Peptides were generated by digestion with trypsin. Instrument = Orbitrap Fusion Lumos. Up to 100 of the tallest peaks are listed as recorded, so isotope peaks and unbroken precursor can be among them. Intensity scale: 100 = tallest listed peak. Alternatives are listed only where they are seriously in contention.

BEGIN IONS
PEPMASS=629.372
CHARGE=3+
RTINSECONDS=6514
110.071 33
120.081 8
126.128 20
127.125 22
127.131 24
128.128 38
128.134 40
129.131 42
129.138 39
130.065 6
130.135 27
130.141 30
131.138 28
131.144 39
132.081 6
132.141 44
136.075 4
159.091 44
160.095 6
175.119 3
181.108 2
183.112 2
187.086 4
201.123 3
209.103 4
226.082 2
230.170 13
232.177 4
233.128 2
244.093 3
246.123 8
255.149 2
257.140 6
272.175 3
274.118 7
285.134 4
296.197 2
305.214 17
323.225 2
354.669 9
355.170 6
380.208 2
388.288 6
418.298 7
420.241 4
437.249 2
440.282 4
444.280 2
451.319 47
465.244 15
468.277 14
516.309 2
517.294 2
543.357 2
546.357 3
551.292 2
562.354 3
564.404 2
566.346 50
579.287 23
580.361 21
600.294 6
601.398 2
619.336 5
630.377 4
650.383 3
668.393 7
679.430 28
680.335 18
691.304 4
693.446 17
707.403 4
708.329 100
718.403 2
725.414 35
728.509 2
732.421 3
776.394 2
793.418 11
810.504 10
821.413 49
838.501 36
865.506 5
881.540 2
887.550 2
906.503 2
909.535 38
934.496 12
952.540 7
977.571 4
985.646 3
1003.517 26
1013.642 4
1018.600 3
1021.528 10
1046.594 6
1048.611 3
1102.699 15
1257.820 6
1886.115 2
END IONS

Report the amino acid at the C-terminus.
It is lysine (K).

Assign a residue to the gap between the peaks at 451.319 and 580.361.
Between the peaks lies a gap of 129.042, matching glutamate (E), for which the residue mass is 129.043.

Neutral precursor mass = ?
It comes to 1885.094 Da, via (m/z − 1.00728) × 3.

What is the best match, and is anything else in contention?
(+304.21)-YLSGIAHFLEK(+304.21) [99%]

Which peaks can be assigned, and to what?
451.319 → y1
580.361 → y2
693.446 → y3
977.571 → y5
1048.611 → y6
468.277 → b1
668.393 → b3
725.414 → b4
838.501 → b5
909.535 → b6
1046.594 → b7
718.403 → b10++
562.354 → y2-H2O
650.383 → b3-H2O
707.403 → b4-H2O
440.282 → a1
810.504 → a5
881.540 → a6
1018.600 → a7
110.071 → immonium H
120.081 → immonium F
136.075 → immonium Y
305.214 → cleaved tag
126.128 → reporter ion
127.125 → reporter ion
127.131 → reporter ion
128.128 → reporter ion
128.134 → reporter ion
129.131 → reporter ion
129.138 → reporter ion
130.135 → reporter ion
130.141 → reporter ion
131.138 → reporter ion
131.144 → reporter ion
132.141 → reporter ion
Probable co-eluting peptide: (+304.21)-C(+57.02)NEIISWLDK(+304.21)/3 at m/z 629.35, with y2 566.346, b2 579.287, y3 679.430, b3 708.329, b4 821.413, y4 865.506, b5 934.496, y5 952.540, b6 1021.528